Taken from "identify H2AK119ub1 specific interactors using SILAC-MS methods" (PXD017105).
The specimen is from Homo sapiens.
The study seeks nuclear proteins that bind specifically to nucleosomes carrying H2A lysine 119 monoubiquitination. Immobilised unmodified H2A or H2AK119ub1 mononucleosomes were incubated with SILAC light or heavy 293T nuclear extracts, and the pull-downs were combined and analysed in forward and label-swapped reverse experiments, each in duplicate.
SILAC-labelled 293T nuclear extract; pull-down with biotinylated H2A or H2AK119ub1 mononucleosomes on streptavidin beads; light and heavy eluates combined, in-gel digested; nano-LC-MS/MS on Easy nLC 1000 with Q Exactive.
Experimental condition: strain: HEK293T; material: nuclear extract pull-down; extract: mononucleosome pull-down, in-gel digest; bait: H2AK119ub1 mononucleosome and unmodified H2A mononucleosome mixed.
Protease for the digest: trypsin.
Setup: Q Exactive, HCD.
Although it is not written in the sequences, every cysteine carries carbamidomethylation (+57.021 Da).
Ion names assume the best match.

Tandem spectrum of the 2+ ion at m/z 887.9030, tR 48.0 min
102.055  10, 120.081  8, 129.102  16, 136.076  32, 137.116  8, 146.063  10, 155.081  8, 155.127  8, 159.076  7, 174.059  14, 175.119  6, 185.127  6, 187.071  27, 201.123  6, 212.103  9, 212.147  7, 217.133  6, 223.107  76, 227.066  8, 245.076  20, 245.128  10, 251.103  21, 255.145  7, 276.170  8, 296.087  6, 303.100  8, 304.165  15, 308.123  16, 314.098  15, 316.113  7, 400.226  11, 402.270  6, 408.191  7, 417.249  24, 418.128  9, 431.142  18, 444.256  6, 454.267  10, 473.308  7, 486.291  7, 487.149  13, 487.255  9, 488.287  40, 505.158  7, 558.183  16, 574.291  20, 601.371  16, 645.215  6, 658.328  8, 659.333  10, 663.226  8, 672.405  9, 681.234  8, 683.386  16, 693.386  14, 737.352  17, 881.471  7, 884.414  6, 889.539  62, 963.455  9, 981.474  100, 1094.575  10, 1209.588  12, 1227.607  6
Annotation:
ion	m/z
y(1) +K[+8.0142]	155.127
y(2) +G	212.147
y(4) +ST	400.226
y(5) +S	487.255
y(6) +S	574.291
y(7) +Y	737.352
y(8) +F	884.414
y(9) +P	981.474
y(11) +DI	1209.588
b(2) +SY	251.103
b(3) +G	308.123
b(6) +EED	681.234
y(1)-H2O	137.116
y(9)-H2O	963.455
b(6)-H2O	663.226
a(2)	223.107
int TG	159.076
int GE	187.071
int PF-CO	217.133
int ED-H2O	227.066
int ED	245.076
int PF	245.128
int GEE	316.113
int PFY	408.191
int GEED	431.142
imm(E)	102.055
imm(F)	120.081
imm(Y)	136.076
Peptide call: SYGEEDIPFYSSSTGK[+8.0142] [90%]
Formula: C72[13C]6H111N15[15N]2O30 | Theoretical neutral mass: 1773.7825 Da | Share of listed intensity explained: 53% | Protein: Histone-lysine N-methyltransferase 2A (KMT2A, Q03164) | Protein's organism: Homo sapiens | Measured neutral mass: 1773.791 Da